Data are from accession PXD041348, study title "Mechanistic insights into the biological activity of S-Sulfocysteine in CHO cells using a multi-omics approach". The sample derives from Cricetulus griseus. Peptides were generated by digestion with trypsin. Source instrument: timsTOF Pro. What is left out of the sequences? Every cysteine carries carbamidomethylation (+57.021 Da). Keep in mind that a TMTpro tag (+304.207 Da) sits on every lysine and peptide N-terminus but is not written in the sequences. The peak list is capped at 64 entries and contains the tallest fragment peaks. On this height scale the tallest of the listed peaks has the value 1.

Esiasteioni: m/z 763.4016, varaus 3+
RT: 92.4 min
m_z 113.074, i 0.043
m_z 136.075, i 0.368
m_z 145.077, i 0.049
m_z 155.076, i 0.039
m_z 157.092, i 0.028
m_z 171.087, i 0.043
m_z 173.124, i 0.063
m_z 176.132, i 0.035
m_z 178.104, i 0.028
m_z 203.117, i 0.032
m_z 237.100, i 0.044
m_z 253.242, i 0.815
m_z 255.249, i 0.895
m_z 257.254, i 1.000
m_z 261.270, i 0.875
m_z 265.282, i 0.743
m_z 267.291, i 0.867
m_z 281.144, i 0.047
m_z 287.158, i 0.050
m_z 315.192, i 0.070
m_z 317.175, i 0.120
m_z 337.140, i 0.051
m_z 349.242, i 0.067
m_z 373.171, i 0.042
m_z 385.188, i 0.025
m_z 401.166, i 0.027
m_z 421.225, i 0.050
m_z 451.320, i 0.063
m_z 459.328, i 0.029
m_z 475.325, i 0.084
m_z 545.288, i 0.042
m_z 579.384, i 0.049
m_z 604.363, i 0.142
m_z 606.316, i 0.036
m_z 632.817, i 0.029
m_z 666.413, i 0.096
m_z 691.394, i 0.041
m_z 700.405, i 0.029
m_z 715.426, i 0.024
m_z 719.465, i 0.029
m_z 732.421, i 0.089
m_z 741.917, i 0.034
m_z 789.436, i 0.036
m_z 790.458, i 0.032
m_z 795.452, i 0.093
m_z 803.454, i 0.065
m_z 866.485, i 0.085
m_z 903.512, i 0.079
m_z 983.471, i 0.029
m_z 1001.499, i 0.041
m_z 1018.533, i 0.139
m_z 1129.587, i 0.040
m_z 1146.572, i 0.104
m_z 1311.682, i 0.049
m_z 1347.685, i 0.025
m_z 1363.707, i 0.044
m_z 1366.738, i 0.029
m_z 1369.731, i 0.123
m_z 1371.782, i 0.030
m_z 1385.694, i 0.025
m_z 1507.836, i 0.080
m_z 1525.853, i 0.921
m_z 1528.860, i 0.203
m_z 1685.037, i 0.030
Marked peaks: Imm-Y (136.075); y1 (451.320); b2 (475.325); y2 (579.384); b3 (604.363); y3 (666.413); b4 (732.421); b5 (789.436); y4 (795.452); y5 (866.485); b7-NH3 (1001.499); b9 (1146.572)
Possible identities:
- GLEQGNDAGYLAESQK (prob. 90%)
Modified residues: only the fixed ones
Elemental formula: C86[13C]14H160N22[15N]4O34
Calculated mass: 2287.1941 Da
Precursor error: -4.9 ppm
Intensity explained: 13%
Backbone bonds with an ion: 10 of 15
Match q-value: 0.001
From protein: Trifunctional enzyme subunit alpha, mitochondrial (Hadha, G3GXQ3)
Cleavage: one end was not made by the enzyme
Residues the ladder does not order: G1-L2, N6-G9, Y10-L11